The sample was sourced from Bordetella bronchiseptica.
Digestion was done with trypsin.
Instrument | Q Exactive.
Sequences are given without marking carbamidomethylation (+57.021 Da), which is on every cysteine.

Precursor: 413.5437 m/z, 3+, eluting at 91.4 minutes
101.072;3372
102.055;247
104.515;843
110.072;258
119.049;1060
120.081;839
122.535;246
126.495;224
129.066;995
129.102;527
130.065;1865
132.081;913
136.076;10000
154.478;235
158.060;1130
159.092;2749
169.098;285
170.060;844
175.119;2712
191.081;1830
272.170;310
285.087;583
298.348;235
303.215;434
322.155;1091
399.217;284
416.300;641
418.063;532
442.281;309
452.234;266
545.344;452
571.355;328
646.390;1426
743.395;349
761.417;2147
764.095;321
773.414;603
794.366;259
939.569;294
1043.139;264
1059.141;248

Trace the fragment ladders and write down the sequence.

The precursor at m/z 413.5437, charge 3+, has a neutral mass of 1237.609 Da.

In the y series, reading runs from the C-terminus and begins at water plus a proton (19.018):
y1 175.119: +156.101 = R
y2 303.215: +128.096 = K
y3 416.300: +113.085 = L/I
y4 545.344: +129.044 = E
y5 646.390: +101.046 = T
y6 761.417: +115.027 = D
How far from the last y ion to MH+? 477.20 = an unassigned stretch

From these steps alone: [gap 477.20]DTELKR. Mass does not tell L from I, so L stands for either.

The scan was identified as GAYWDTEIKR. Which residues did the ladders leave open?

Gap 477.20 -> GAYW (477.201)
Total: 1237.609 Da calculated, 1237.609 Da from the precursor.

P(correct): 99%
Annotation: 101.072 [a2], 102.055 [Imm-E], 129.066 [b2], 136.076 [Imm-Y], 159.092 [Imm-W], 175.119 [y1], 303.215 [y2], 416.300 [y3], 545.344 [y4], 646.390 [y5], 761.417 [y6]